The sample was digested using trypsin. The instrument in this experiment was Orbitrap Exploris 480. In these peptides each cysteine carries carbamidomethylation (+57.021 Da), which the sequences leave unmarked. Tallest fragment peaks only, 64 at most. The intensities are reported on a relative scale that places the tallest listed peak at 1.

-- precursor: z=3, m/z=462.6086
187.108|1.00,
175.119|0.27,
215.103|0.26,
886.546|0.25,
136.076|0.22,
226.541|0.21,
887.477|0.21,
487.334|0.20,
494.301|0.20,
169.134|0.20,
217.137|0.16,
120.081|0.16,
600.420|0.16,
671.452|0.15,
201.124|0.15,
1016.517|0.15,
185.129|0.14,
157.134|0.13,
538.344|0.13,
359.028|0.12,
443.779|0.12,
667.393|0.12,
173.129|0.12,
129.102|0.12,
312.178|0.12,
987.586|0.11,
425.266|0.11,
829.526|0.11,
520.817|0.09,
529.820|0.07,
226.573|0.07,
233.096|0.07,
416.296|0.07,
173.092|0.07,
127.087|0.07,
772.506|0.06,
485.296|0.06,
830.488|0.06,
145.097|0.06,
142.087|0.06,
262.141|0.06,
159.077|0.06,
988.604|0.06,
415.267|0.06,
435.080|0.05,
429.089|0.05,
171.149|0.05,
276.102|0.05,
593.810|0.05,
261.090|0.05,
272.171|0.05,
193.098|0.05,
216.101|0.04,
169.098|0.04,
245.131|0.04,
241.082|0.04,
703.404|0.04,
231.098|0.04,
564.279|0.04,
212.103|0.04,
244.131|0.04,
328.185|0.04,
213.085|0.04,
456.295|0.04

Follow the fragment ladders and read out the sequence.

The precursor, m/z 462.6086 with charge state 3+, has neutral mass 1384.804 Da.

The y ladder begins at 19.018 (water plus a proton) and is read from the C-terminus:
y1 175.119: +156.101 = R
y3 416.296: +241.177 = a gap, perhaps K + L/I
y4 487.334: +71.038 = A
y5 600.420: +113.086 = L/I
y6 671.452: +71.032 = A
y7 772.506: +101.054 = T
y8 829.526: +57.020 = G
y9 886.546: +57.020 = G
y10 987.586: +101.040 = T
The whole peptide (MH+) lies 398.23 above the last y ion, matching a gap of unknown composition

b series, N-terminal end first, starting from the mass of a proton (1.007):
b2 215.103: +214.096 = a gap, perhaps D + V
b3 328.185: +113.082 = L/I

Joining the ladders at b 328.185 and y 987.586: 71.05 = A

These steps get as far as (214.096 Da)LATGGTALA(241.177 Da)R, leaving the gaps open. Mass does not tell L from I, so L stands for either.

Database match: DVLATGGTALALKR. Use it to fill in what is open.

214.096 Da is DV, whose residues add up to 214.095.
241.177 Da is LK, whose residues add up to 241.179.
Peptide mass: 1384.804 Da (calculated).

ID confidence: secure
Ions assigned:
- 145.097: internal AT-CO
- 157.134: internal LA-CO
- 159.077: internal TG
- 173.092: internal AT
- 175.119: y1
- 185.129: internal LA
- 187.108: a2
- 215.103: b2
- 328.185: b3
- 415.267: y8(2+)
- 416.296: y3
- 443.779: y9(2+)
- 485.296: y10-H2O(2+)
- 487.334: y4
- 494.301: y10(2+)
- 520.817: y11-H2O(2+)
- 529.820: y11(2+)
- 600.420: y5
- 671.452: y6
- 772.506: y7
- 829.526: y8
- 886.546: y9
- 987.586: y10